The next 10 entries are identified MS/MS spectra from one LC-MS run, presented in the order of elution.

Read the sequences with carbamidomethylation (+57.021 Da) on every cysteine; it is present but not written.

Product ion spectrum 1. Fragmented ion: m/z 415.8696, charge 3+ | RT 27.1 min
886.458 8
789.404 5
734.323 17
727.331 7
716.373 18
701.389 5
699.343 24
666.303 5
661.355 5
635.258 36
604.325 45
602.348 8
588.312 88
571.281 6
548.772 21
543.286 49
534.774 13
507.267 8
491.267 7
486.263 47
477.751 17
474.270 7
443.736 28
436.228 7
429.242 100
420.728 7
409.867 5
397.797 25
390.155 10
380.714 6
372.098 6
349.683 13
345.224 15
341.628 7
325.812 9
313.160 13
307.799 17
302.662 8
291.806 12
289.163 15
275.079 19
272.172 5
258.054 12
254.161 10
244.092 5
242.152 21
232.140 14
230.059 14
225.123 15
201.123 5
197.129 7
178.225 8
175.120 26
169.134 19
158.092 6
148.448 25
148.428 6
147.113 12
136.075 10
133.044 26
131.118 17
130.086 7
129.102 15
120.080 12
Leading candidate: CNNPRPAFGGR, near certain, 99%
Ions assigned: 120.08 = immonium F | 133.04 = a1 | 158.09 = y1-NH3 | 175.12 = y1 | 232.14 = y2 | 254.16 = internal-PR | 258.05 = b2-NH3 | 275.08 = b2 | 289.16 = y3 | 302.66 = y6^2 | 372.10 = b3-NH3 | 380.71 = y7^2 | 409.87 = p-H2O^3 | 420.73 = y8-NH3^2 | 429.24 = y8^2 | 436.23 = y4 | 477.75 = y9-NH3^2 | 486.26 = y9^2 | 507.27 = y5 | 534.77 = y10-NH3^2 | 543.29 = y10^2 | 604.33 = y6

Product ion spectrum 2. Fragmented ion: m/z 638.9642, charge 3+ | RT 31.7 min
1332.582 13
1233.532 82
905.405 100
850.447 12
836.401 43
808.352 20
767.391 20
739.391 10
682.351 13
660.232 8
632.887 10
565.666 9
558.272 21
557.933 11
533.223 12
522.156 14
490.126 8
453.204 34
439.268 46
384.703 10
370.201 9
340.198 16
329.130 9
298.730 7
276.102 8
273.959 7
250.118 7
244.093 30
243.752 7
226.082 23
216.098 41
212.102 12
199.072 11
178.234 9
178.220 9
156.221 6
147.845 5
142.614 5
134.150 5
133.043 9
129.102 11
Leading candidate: NEPNKVPACPGSCEEVK, very likely, 90%
Ions assigned: 129.10 = y1-H2O | 133.04 = immonium C(cam) | 212.10 = internal-PN | 216.10 = a2 | 226.08 = b2-H2O | 244.09 = b2 | 329.13 = internal-PAC | 340.20 = internal-PNK | 439.27 = internal-PNKV | 453.20 = y8^2 | 533.22 = y9^2 | 557.93 = y15^3 | 558.27 = y15^3 M+1 | 660.23 = internal-PGSCEE | 682.35 = b6 | 808.35 = y7 | 836.40 = y15^2 | 850.45 = b8 | 905.41 = y8 | 1233.53 = y11 | 1332.58 = y12

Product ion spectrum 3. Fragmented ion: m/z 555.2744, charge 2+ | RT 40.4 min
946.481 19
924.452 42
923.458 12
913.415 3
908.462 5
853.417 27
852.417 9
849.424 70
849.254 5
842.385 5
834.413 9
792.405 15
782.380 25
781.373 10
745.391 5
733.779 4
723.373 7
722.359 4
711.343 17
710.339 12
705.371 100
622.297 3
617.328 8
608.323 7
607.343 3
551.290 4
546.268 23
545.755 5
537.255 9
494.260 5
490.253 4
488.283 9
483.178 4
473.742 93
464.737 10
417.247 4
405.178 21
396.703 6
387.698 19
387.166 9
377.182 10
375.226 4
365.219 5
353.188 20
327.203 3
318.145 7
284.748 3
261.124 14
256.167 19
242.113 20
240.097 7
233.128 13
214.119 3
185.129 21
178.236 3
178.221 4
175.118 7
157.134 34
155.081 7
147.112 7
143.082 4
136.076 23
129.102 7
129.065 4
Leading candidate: YPGSPGSFAAR, near certain, 99%
Ions assigned: 136.08 = immonium Y | 143.08 = internal-AA | 155.08 = internal-PG | 175.12 = y1 | 233.13 = a2 | 242.11 = internal-PGS | 261.12 = b2 | 318.15 = b3 | 353.19 = y7^2 | 377.18 = a4 | 387.17 = b4-H2O | 387.70 = y8-H2O^2 | 396.70 = y8^2 | 405.18 = b4 | 464.74 = y10-H2O^2 | 473.74 = y10^2 | 546.27 = p-H2O^2 | 551.29 = y5 | 608.32 = y6 | 705.37 = y7 | 792.41 = y8 | 849.42 = y9 | 946.48 = y10

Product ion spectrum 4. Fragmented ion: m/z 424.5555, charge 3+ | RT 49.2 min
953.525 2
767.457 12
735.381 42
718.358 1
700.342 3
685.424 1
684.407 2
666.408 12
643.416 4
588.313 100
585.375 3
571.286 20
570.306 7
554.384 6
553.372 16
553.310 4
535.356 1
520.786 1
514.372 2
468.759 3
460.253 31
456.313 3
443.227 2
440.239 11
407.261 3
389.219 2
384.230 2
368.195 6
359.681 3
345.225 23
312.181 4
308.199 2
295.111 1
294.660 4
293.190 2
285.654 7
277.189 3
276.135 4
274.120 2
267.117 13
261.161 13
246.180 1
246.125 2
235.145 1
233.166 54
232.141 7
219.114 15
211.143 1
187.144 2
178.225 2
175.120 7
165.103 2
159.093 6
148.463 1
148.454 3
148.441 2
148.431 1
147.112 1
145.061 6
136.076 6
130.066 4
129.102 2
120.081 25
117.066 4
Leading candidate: SGSSWTLIQHR, very likely, 90%
Ions assigned: 117.07 = a2 | 145.06 = b2 | 159.09 = immonium W | 175.12 = y1 | 312.18 = y2 | 384.23 = y6^2 | 440.24 = y3 | 468.76 = y7-NH3^2 | 520.79 = y8^2 | 666.41 = y5 | 767.46 = y6 | 953.53 = y7

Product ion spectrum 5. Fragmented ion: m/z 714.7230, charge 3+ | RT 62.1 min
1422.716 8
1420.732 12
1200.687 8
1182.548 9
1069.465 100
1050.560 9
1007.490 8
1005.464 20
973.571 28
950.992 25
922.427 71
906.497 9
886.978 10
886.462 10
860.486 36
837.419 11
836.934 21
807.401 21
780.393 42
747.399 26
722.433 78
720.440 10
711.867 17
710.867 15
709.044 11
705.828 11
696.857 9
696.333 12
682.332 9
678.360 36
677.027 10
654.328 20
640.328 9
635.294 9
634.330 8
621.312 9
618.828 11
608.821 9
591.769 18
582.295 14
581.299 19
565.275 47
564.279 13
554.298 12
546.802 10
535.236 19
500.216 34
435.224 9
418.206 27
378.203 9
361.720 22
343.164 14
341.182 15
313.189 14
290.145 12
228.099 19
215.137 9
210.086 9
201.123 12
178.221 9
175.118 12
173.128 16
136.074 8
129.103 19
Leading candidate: LKEVLHADSGPCLPHLLSR, near certain, 99%
Ions assigned: 175.12 = y1 | 313.19 = y5^2 | 361.72 = y6^2 | 546.80 = y9^2 | 618.83 = y11^2 | 634.33 = y17^3 | 654.33 = b12^2 | 677.03 = y18^3 | 709.04 = p-NH3^3 | 710.87 = b13^2 | 711.87 = y13^2 | 720.44 = b6 | 722.43 = y6 | 780.39 = y14^2 | 836.93 = y15^2 | 886.46 = y16^2 | 906.50 = b8 | 950.99 = y17^2 | 1050.56 = b10 | 1420.73 = b13 | 1422.72 = y13
Probably co-isolated: ASSIM[Oxidation]DELFQDR (2+, m/z 714.33): 290.15 = y2 | 418.21 = y3 | 565.28 = y4 | 678.36 = y5 | 807.40 = y6 | 922.43 = y7 | 1069.47 = y8 | 1182.55 = y9

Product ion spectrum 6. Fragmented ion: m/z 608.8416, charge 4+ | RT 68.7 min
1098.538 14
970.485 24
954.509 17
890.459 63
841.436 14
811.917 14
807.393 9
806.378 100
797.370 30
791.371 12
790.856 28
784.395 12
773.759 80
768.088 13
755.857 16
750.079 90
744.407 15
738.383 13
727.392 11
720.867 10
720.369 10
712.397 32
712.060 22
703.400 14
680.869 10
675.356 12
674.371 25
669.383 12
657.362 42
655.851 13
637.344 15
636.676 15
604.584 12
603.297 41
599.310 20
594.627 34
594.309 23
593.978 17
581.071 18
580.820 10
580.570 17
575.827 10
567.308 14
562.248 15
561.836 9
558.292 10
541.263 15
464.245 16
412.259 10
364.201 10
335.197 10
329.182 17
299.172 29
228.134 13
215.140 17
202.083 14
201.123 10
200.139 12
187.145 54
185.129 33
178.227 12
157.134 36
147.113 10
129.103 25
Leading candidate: IANLLKPDKEIVQEGDHMIIR, near certain, 99%
Ions assigned: 157.13 = a2 | 185.13 = b2 | 200.14 = internal-NL-CO | 228.13 = internal-NL | 299.17 = b3 | 335.20 = y5^2 | 412.26 = b4 | 541.26 = y9-NH3^2 | 561.84 = b10^2 | 580.57 = y20^4 | 580.82 = y20^4 M+1 | 581.07 = y20^4 M+2 | 593.98 = y15^3 | 594.31 = y15^3 M+1 | 599.31 = y10^2 | 604.58 = p-NH3^4 | 636.68 = y16^3 | 655.85 = y11^2 | 669.38 = y5 | 674.37 = y17^3 | 712.06 = y18^3 | 712.40 = y18^3 M+1 | 720.37 = y12^2 | 720.87 = y12^2 M+1 | 750.08 = y19^3 | 773.76 = y20^3 | 841.44 = y7 | 890.46 = y15^2 | 954.51 = y16^2 | 970.49 = y8 | 1098.54 = y9

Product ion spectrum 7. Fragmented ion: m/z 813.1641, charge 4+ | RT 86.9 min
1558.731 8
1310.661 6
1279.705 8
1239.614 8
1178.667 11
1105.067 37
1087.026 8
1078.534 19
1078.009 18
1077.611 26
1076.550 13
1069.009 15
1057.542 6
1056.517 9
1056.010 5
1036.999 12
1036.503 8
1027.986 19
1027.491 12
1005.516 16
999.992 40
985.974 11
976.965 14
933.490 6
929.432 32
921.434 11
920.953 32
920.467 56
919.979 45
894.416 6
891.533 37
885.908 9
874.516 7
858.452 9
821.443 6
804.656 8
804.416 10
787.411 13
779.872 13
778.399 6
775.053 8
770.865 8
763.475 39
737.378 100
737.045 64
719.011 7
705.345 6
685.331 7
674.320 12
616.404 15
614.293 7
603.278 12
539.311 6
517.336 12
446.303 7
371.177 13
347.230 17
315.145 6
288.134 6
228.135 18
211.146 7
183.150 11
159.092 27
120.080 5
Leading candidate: TTQGISHYTTHVTMPDSITTWQFVAVSIK, very likely, 90%
Ions assigned: 120.08 = immonium F | 159.09 = immonium W | 347.23 = y3 | 446.30 = y4 | 517.34 = y5 | 539.31 = y9^2 | 614.29 = b11^2 | 616.40 = y6 | 705.35 = b13-H2O^2 | 763.48 = y7 | 770.87 = b14-H2O^2 | 779.87 = b14^2 | 874.52 = y8-NH3 | 885.91 = b16^2 | 891.53 = y8 | 929.43 = b17^2 | 976.97 = b18-H2O^2 | 985.97 = b18^2 | 1027.49 = b19-H2O^2 | 1027.99 = b19-NH3^2 | 1036.50 = b19^2 | 1037.00 = b19^2 M+1 | 1077.61 = y9 | 1078.01 = b20-H2O^2 | 1087.03 = b20^2 | 1178.67 = y10 | 1279.71 = y11 | 1558.73 = b14

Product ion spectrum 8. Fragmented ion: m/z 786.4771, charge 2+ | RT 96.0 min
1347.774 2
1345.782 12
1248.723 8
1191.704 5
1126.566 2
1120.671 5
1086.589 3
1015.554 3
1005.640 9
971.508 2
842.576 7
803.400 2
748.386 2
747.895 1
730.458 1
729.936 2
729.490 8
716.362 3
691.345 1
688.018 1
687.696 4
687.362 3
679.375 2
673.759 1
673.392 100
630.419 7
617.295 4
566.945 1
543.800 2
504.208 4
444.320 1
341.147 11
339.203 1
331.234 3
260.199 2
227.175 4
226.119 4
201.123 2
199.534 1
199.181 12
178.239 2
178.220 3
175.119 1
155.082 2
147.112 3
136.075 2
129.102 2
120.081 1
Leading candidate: LLPGADYLVSVIALK, near certain, 99%
Ions assigned: 129.10 = y1-H2O | 136.08 = immonium Y | 147.11 = y1 | 155.08 = internal-PG | 199.18 = a2 | 226.12 = internal-PGA | 227.18 = b2 | 260.20 = y2 | 331.23 = y3 | 339.20 = internal-LPGA | 341.15 = internal-PGAD | 444.32 = y4 | 504.21 = internal-PGADY | 617.30 = internal-PGADYL | 630.42 = y6 | 673.39 = y13^2 | 729.49 = y7 | 729.94 = y14^2 | 842.58 = y8 | 1005.64 = y9 | 1120.67 = y10 | 1191.70 = y11 | 1248.72 = y12 | 1345.78 = y13

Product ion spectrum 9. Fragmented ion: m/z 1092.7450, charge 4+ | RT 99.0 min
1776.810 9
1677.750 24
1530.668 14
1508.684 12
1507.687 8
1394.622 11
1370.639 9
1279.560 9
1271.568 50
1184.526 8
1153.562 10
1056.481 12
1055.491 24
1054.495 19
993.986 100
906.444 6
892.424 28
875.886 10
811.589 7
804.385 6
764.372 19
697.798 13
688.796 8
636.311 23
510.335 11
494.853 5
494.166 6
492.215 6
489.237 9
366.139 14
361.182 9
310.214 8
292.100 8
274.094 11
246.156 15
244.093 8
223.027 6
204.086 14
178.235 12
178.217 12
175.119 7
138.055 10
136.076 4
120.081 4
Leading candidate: AFVHWYTGEGMDINEFTEAESNIQDLVSEYQQFQDAR, very likely, 90%
Ions assigned: 120.08 = immonium F | 136.08 = immonium Y | 175.12 = y1 | 244.09 = internal-NE | 246.16 = y2 | 361.18 = y3 | 489.24 = y4 | 636.31 = y5 | 688.80 = b12-H2O^2 | 697.80 = b12^2 | 764.37 = y6 | 804.39 = b6 | 875.89 = b15^2 | 892.42 = y7 | 1055.49 = y8 | 1184.53 = y9 | 1271.57 = y10 | 1279.56 = b11 | 1370.64 = y11 | 1507.69 = b13 | 1508.68 = b13 M+1

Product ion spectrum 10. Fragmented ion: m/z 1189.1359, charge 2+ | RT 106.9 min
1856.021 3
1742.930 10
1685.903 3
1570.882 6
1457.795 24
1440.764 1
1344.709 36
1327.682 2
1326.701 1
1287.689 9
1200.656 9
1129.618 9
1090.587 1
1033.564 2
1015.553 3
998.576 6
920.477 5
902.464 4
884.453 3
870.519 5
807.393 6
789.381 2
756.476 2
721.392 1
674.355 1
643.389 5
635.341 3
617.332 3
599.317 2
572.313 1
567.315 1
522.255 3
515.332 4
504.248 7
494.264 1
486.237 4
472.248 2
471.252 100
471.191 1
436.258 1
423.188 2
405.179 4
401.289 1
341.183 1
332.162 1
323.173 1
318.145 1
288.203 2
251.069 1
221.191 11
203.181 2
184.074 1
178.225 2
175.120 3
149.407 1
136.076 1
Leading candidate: ATYSVLGDILGSAMQNLQNLLR, near certain, 99%
Ions assigned: 136.08 = immonium Y | 175.12 = y1 | 288.20 = y2 | 318.15 = b3-H2O | 401.29 = y3 | 405.18 = b4-H2O | 423.19 = b4 | 494.26 = a5 | 504.25 = b5-H2O | 515.33 = y4 | 522.26 = b5 | 617.33 = b6-H2O | 635.34 = b6 | 643.39 = y5 | 674.36 = b7-H2O | 756.48 = y6 | 789.38 = b8-H2O | 807.39 = b8 | 870.52 = y7 | 902.46 = b9-H2O | 920.48 = b9 | 998.58 = y8 | 1015.55 = b10-H2O | 1033.56 = b10 | 1090.59 = b11 | 1129.62 = y9 | 1200.66 = y10 | 1287.69 = y11 | 1326.70 = y12-H2O | 1327.68 = y12-NH3 | 1344.71 = y12 | 1440.76 = y13-NH3 | 1457.80 = y13 | 1570.88 = y14 | 1685.90 = y15 | 1742.93 = y16 | 1856.02 = y17

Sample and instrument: Cleavage enzyme: trypsin. MS2 spectra: HCD, acquired on Orbitrap Fusion Lumos.